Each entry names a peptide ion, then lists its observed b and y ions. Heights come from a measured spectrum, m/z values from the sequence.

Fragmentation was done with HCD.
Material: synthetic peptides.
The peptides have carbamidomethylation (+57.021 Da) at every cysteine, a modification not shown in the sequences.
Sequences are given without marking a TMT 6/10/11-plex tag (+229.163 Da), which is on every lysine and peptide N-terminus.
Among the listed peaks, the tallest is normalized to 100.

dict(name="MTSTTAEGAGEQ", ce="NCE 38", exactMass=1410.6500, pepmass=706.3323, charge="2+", mz_values=np.array([147.076, 361.211, 549.290, 650.338, 751.386, 822.423, 951.465, 1008.487, 1079.524, 1136.546]), intensity_values=np.array([100, 19, 16, 23, 58, 49, 34, 44, 21, 10]), annotation=["y1", "b1", "b3", "b4", "b5", "b6", "b7", "b8", "b9", "b10"])

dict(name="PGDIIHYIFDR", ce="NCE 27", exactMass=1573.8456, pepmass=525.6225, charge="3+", mz_values=np.array([175.119, 425.714, 431.753, 437.214, 482.256, 499.271, 513.284, 538.798, 550.298, 569.827, 612.355, 643.361, 700.874, 713.362, 725.440, 850.421, 862.498]), intensity_values=np.array([27, 83, 100, 17, 6, 53, 36, 31, 45, 11, 45, 4, 31, 82, 81, 30, 3]), annotation=["y1", "y6^2", "b6^2", "y3", "y7^2", "b3", "b7^2", "y8^2", "y4", "b8^2", "b4", "b9^2", "b10^2", "y5", "b5", "y6", "b6"])

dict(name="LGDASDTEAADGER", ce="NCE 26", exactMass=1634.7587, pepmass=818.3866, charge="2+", mz_values=np.array([175.119, 343.254, 361.183, 400.276, 476.210, 515.303, 547.247, 586.340, 618.284, 673.372, 747.327, 788.399, 848.374, 963.401, 1018.489, 1050.433, 1089.526, 1121.471, 1160.563, 1236.497, 1275.590, 1293.519, 1332.612, 1461.654]), intensity_values=np.array([20, 18, 100, 4, 3, 64, 2, 5, 16, 3, 2, 41, 39, 3, 14, 4, 6, 40, 5, 3, 54, 14, 2, 8]), annotation=["y1", "b1", "y3", "b2", "y4", "b3", "y5", "b4", "y6", "b5", "y7", "b6", "y8", "y9", "b8", "y10", "b9", "y11", "b10", "y12", "b11", "y13", "b12", "b13"])

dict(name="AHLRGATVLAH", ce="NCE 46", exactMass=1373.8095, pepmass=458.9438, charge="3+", mz_values=np.array([156.077, 219.637, 227.114, 301.207, 354.229, 382.740, 418.259, 438.266, 439.266, 468.782, 469.283, 518.317, 551.350, 574.859, 835.510, 936.558, 1035.626]), intensity_values=np.array([100, 1, 9, 10, 5, 2, 5, 14, 3, 15, 6, 3, 4, 1, 1, 2, 1]), annotation=["y1", "b2^2", "y2", "b1", "b4^2", "b5^2", "b6^2", "b2", "y4", "b7^2", "y9^2", "b8^2", "b3", "b9^2", "b6", "b7", "b8"])

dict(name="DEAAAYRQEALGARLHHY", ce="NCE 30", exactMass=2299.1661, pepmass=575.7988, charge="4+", mz_values=np.array([182.081, 319.140, 345.197, 474.240, 503.761, 519.286, 545.277, 567.791, 577.971, 609.652, 615.665, 616.314, 632.312, 647.836, 661.352, 667.831, 687.351, 707.038, 724.373, 752.883, 853.443]), intensity_values=np.array([6, 14, 2, 2, 2, 2, 2, 1, 7, 2, 3, 3, 5, 1, 100, 5, 2, 18, 1, 1, 1]), annotation=["y1", "y2", "b1", "b2", "b7^2", "y9^2", "b3", "b8^2", "b14^3", "y16^3", "b15^3", "b4", "b9^2", "y11^2", "b16^3", "b10^2", "b5", "b17^3", "b11^2", "b12^2", "y7"])

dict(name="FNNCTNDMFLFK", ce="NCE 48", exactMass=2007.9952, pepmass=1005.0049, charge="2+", mz_values=np.array([376.276, 377.239, 491.282, 523.344, 605.324, 636.428, 765.355, 783.497, 866.403, 914.537, 980.446, 1095.473, 1226.513, 1373.582]), intensity_values=np.array([76, 100, 65, 48, 43, 17, 21, 8, 8, 5, 9, 57, 5, 3]), annotation=["y1", "b1", "b2", "y2", "b3", "y3", "b4", "y4", "b5", "y5", "b6", "b7", "b8", "b9"])

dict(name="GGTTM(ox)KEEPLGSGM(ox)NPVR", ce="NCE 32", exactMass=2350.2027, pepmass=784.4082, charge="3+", mz_values=np.array([175.119, 287.192, 371.240, 445.261, 485.283, 525.805, 546.308, 590.326, 654.847, 689.340, 703.374, 759.916, 776.372, 788.426, 829.940, 831.942, 833.393, 860.453, 933.971, 946.477, 990.992, 1043.530, 1089.053, 1172.573]), intensity_values=np.array([45, 5, 15, 5, 10, 5, 5, 30, 100, 5, 5, 20, 5, 10, 10, 10, 15, 10, 5, 5, 20, 45, 10, 10]), annotation=["y1", "b1", "y3", "b3", "y4", "b6^2", "b4", "b7^2", "b8^2", "y6", "b9^2", "b10^2", "y7", "b11^2", "y13^2", "b12^2", "y8", "b13^2", "b14^2", "y9", "b15^2", "y10", "b17^2", "y11"])

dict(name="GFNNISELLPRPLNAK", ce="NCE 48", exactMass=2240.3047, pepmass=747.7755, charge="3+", mz_values=np.array([287.192, 376.276, 386.250, 434.260, 464.301, 512.827, 548.303, 561.356, 625.911, 662.346, 674.440, 733.948, 771.493, 775.430, 862.462, 991.505, 1024.646, 1104.589, 1137.731, 1217.673, 1250.815, 1466.889]), intensity_values=np.array([53, 43, 3, 30, 2, 6, 48, 30, 5, 100, 9, 3, 39, 23, 23, 29, 7, 11, 3, 4, 2, 3]), annotation=["b1", "y1", "y5^2", "b2", "y6^2", "y7^2", "b3", "y3", "y9^2", "b4", "y4", "y11^2", "y5", "b5", "b6", "b7", "y7", "b8", "y8", "b9", "y9", "y11"])

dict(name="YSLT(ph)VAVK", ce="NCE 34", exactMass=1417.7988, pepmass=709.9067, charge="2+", mz_values=np.array([376.276, 393.234, 475.344, 480.266, 546.381, 593.350, 645.450, 944.469, 1026.580, 1043.538]), intensity_values=np.array([100, 60, 50, 44, 71, 48, 98, 12, 7, 8]), annotation=["y1", "b1", "y2", "b2", "y3", "b3", "y4", "b6", "y7", "b7"])

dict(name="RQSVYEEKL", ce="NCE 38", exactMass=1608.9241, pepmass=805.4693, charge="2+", mz_values=np.array([386.271, 489.360, 601.362, 618.402, 700.430, 739.922, 747.445, 863.494, 910.508, 992.536, 1009.577, 1096.609, 1121.579, 1224.667]), intensity_values=np.array([82, 77, 11, 57, 15, 100, 28, 13, 30, 45, 13, 23, 33, 39]), annotation=["b1", "y2", "b3", "y3", "b4", "b8^2", "y4", "b5", "y5", "b6", "y6", "y7", "b7", "y8"])

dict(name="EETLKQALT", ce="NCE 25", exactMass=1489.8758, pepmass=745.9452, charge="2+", mz_values=np.array([359.213, 488.255, 530.326, 589.303, 594.355, 629.874, 686.416, 702.387, 789.503, 1003.635, 1132.677]), intensity_values=np.array([7, 7, 8, 3, 17, 48, 100, 3, 3, 2, 2]), annotation=["b1", "b2", "b5^2", "b3", "b6^2", "b7^2", "b8^2", "b4", "y5", "y7", "y8"])

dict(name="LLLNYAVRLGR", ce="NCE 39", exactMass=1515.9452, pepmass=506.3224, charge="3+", mz_values=np.array([175.119, 232.140, 251.166, 300.701, 336.219, 343.254, 345.224, 417.751, 456.338, 474.772, 501.326, 531.314, 569.422, 586.871, 587.856, 600.394, 643.413, 671.431, 671.924, 683.465, 834.494, 846.529, 917.566, 948.537, 1016.634, 1061.621, 1174.705]), intensity_values=np.array([40, 14, 3, 7, 9, 44, 37, 11, 100, 10, 10, 24, 51, 11, 49, 6, 3, 11, 16, 71, 3, 12, 7, 4, 1, 3, 1]), annotation=["y1", "y2", "y4^2", "y5^2", "y6^2", "b1", "y3", "y7^2", "b2", "y8^2", "y4", "y9^2", "b3", "b8^2", "y10^2", "y5", "b9^2", "y6", "b10^2", "b4", "y7", "b5", "b6", "y8", "b7", "y9", "y10"])